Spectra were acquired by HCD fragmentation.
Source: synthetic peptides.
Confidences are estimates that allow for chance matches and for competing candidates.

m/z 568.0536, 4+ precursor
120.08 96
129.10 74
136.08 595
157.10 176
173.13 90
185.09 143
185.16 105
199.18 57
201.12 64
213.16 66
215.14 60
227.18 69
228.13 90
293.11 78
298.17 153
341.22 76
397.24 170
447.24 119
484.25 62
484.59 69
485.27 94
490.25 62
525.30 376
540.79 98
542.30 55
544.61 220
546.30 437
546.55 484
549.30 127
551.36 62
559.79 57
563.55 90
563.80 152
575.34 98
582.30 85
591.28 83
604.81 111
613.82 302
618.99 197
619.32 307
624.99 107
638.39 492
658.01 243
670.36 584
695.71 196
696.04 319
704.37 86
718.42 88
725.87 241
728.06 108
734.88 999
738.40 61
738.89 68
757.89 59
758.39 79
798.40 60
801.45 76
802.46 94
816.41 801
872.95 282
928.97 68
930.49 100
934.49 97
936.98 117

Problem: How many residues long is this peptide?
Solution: 18 amino acid residues.

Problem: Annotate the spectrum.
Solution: 136.08 immonium Y; 157.10 a2; 185.09 b2; 185.16 internal LV-CO; 213.16 internal LV; 228.13 internal VQ; 293.11 internal YE; 298.17 b3; 341.22 internal LVQ; 397.24 b4; 447.24 y10^3+; 485.27 y7^2+; 490.25 y11^3+; 525.30 b5; 540.79 y8-NH3^2+; 544.61 y12^3+; 546.30 y17^4+; 546.55 y17^4+ 13C; 549.30 y8^2+; 551.36 internal PLVQI; 563.55 parent-H2O^4+; 563.80 parent-NH3^4+; 582.30 y13^3+; 591.28 y4; 604.81 y9-H2O^2+; 613.82 y9^2+; 624.99 y14^3+; 638.39 b6; 658.01 y15^3+; 670.36 y10^2+; 695.71 y16^3+; 696.04 y16^3+ 13C; 704.37 y5; 725.87 y11-H2O^2+; 728.06 y17^3+; 734.88 y11^2+; 801.45 b7; 816.41 y12^2+; 872.95 y13^2+; 930.49 b8; 936.98 y14^2+

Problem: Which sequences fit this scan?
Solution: SPLVQIYEIEQHKIETWR
Match confidence: 0.99